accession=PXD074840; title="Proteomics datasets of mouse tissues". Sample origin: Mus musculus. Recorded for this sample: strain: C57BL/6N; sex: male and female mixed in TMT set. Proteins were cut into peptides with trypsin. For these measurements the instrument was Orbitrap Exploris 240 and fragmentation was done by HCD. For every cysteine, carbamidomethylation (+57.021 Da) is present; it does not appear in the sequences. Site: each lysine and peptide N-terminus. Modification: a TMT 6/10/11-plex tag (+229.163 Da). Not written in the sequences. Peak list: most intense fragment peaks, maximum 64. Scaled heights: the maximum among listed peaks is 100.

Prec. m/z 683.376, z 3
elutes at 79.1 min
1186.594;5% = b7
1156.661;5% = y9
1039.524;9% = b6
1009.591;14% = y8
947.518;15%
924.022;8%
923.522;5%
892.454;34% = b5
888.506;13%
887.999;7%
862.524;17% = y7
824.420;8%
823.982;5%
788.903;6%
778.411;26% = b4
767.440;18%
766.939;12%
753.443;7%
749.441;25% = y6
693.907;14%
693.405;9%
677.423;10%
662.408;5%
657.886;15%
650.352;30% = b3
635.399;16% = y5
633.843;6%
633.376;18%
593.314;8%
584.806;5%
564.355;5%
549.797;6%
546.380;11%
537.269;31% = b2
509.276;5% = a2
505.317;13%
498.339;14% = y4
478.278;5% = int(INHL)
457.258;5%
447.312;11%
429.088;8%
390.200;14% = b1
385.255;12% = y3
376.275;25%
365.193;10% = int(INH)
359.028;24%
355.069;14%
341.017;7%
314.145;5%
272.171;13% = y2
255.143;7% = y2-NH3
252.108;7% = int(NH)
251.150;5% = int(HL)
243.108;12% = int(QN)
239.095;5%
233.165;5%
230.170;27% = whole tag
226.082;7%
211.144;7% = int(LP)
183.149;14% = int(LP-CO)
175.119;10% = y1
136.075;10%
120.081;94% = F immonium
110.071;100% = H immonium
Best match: CFLQNFFINHLLPR
P(correct): 99%
Molecular formula: C94[13C]4H147N24[15N]O21S
Calculated mass: 2047.1029 Da
Share of listed intensity explained: 61%
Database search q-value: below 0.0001
Measured neutral mass: 2047.106 Da
Residues the ladder does not order: none